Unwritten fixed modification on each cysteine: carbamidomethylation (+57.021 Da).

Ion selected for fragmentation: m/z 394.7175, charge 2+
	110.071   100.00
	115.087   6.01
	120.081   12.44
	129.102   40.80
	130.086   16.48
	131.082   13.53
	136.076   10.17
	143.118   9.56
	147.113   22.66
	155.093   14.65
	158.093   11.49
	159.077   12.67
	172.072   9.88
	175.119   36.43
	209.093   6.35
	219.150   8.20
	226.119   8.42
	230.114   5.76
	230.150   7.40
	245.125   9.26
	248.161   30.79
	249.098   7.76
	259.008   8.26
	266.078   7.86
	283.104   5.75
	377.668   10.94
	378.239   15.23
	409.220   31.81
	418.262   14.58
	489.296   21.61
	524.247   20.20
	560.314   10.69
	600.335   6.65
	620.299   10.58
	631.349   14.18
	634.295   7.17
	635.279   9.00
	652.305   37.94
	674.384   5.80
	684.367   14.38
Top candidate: NGQAGITK (almost certain)
Chemical formula: C32H57N11O12
Error: +2.1 ppm
Share of listed intensity explained: 25%
Bond coverage: 4 of 7
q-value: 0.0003
Taxon: Homo sapiens
Precursor neutral mass: 787.420 Da
What each peak is: 129.102 (y1-H2O) | 248.161 (y2) | 147.113 (y1) | 524.247 (b6-NH3) | 130.086 (y1-NH3) | 172.072 (b2) | 230.150 (y2-H2O) | 600.335 (y6-NH3) | 674.384 (y7) | 283.104 (b3-NH3)

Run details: The sample was prepared from Homo sapiens. The sample: strain: HEK293T; material: cells; genotype: control vector; treatment: control (empty vector); extract: anti-Flag immunoprecipitation. The protease here was trypsin. Instrument and fragmentation method: Orbitrap Fusion Lumos, HCD.